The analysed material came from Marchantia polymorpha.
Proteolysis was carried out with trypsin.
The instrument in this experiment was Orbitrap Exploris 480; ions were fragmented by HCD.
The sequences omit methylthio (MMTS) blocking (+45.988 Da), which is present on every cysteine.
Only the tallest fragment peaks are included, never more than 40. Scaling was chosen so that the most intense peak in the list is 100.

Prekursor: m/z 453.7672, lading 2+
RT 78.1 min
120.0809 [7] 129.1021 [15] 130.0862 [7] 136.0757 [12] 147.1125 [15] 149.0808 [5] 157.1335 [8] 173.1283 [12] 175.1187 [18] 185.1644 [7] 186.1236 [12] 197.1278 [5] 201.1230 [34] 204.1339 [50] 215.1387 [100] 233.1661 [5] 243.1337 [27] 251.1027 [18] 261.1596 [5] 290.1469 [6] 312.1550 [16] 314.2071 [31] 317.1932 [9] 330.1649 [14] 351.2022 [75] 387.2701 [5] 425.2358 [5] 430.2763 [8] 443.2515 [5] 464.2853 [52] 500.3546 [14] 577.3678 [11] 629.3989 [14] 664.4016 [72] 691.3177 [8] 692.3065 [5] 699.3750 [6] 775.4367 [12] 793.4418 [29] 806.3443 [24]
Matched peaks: y1 (147.1125), y2 (204.1339), y3 (351.2022), y4 (464.2853), y5 (577.3678), y6 (664.4016), y7 (793.4418), b2 (243.1337), b3 (330.1649), b4 (443.2515), y1-H2O (129.1021), y1-NH3 (130.0862), y2-H2O (186.1236), y7-H2O (775.4367), b3-H2O (312.1550), b4-H2O (425.2358), a2 (215.1387), int(SI-CO) (173.1283), int(SI) (201.1230), int(LF-CO) (233.1661), int(LF) (261.1596), int(SIL) (314.2071), immonium F (120.0809)
Possible sequences:
1. LESILFGK (firm, 99%)
PTMs: none | Error: -2.6 ppm | Backbone bonds with an ion: 7 of 7 | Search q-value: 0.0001 | Protein match: U3 small nucleolar RNA-associated protein 18 homolog (AXG93_167s1380, A0A176WNC4) | Location: 32-39 | Order not fixed by the main ion series: none